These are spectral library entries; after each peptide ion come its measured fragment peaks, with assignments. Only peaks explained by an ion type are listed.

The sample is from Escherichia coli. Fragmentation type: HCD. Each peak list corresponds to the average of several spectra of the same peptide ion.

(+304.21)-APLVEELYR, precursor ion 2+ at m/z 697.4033
102.056	119	immonium E
136.076	246	immonium Y
158.093	100	y1-NH3
175.120	509	y1
305.210	257	cleaved tag
310.214	73	PLV internal
321.157	91	y2-NH3
348.253	133	a1
376.248	999	b1
439.258	65	PLVE internal
451.267	119	y3
568.300	90	PLVEE internal
580.312	144	y4
586.387	69	b3
709.355	83	y5
808.423	96	y6
921.508	75	y7
943.545	55	b6
1018.562	960	y8
ID confidence: almost certain

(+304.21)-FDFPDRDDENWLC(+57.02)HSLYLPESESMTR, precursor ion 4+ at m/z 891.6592
102.056	56	immonium E
110.072	999	immonium H
133.044	140	immonium C(cam)
136.076	178	immonium Y
159.092	336	immonium W
175.120	155	y1
199.109	72	PE-CO internal
207.089	59	HS-H2O internal
225.099	85	HS internal
227.103	82	PE internal
270.104	60	C(+57.02)H-CO internal
298.099	73	C(+57.02)H internal
305.211	97	cleaved tag
468.710	67	y8++
494.242	99	y4
567.309	352	b2
656.810	65	b8++
710.318	155	y6
717.991	66	b14+++
747.002	217	b15+++
775.366	52	y13++
778.354	272	b10++
784.697	53	b16+++
871.393	229	b11++
919.394	59	y8-NH3
927.937	166	b12++
936.414	883	y8
1007.953	158	b13++
1049.499	203	y9
1212.562	231	y10
1325.646	118	y11
1412.681	123	y12
ID confidence: almost certain

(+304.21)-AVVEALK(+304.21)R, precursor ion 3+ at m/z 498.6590
102.056	319	immonium E
158.093	184	y1-NH3
175.120	999	y1
305.212	506	cleaved tag
376.249	857	b1
396.276	419	y4++
475.319	602	b2
510.333	157	y6++
559.867	160	y7++
574.389	257	b3
675.440	214	a4
703.423	324	b4
920.585	164	y5
1019.661	155	y6
ID confidence: almost certain

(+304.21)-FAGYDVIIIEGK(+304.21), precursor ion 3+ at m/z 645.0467
102.056	324	immonium E
136.076	999	immonium Y
305.212	334	cleaved tag
451.319	670	y1
508.342	538	y2
580.339	131	b3
637.384	333	y3
750.468	209	y4
858.431	700	b5
957.500	543	b6
1070.584	314	b7
ID confidence: almost certain

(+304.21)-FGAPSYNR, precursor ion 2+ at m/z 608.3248
136.076	602	immonium Y
158.093	253	y1-NH3
175.120	999	y1
272.138	300	y2-NH3
289.163	120	y2
305.211	337	cleaved tag
424.286	206	a1
452.280	426	b1
462.197	113	PSYN internal
509.304	339	b2
552.344	175	a3
580.340	442	b3
581.337	115	b3 M+1
619.286	361	y5-NH3
636.313	549	y5
707.349	175	y6
764.370	800	y7
ID confidence: almost certain

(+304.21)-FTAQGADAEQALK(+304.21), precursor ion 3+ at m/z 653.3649
101.072	428	immonium Q
102.056	241	immonium E
244.094	194	GAD internal
258.111	104	ADA internal
305.212	284	cleaved tag
372.154	104	QGAD internal
451.319	999	y1
535.320	147	b2-H2O
553.333	247	b2
564.404	575	y2
606.356	87	b3-H2O
624.369	324	b3
635.442	350	y3
746.475	120	y4-NH3
752.428	359	b4
763.503	98	y4
809.450	222	b5
880.492	158	b6
995.516	407	b7
1066.550	176	b8
1195.597	177	b9
ID confidence: almost certain